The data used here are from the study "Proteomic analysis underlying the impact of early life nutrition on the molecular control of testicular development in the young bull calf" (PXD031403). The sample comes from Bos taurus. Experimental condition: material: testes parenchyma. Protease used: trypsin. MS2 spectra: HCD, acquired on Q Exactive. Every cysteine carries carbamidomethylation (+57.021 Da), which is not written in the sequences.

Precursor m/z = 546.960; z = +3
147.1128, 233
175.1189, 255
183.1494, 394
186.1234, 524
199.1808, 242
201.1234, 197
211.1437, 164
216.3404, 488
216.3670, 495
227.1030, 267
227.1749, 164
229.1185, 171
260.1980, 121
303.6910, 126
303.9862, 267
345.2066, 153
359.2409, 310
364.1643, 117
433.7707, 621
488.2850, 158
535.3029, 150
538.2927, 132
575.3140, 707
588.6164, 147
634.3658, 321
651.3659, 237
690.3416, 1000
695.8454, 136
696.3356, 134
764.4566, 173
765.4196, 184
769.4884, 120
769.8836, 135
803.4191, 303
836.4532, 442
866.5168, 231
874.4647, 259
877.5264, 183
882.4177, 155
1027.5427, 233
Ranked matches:
1. GVLHQVMALDSEALR - 0.99
Molecular formula: C70H119N21O22S; Bonds covered: 9 of 14; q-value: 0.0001; Protein: DnaJ homolog subfamily C member 11 (DNAJC11, Q2NL21)
Annotation: 690.3416: y6; 575.3140: y5; 836.4532: b8; 634.3658: b6; 359.2409: y3; 803.4191: y7; 874.4647: y8; 175.1189: y1; 765.4196: b7; 488.2850: y4; 535.3029: b5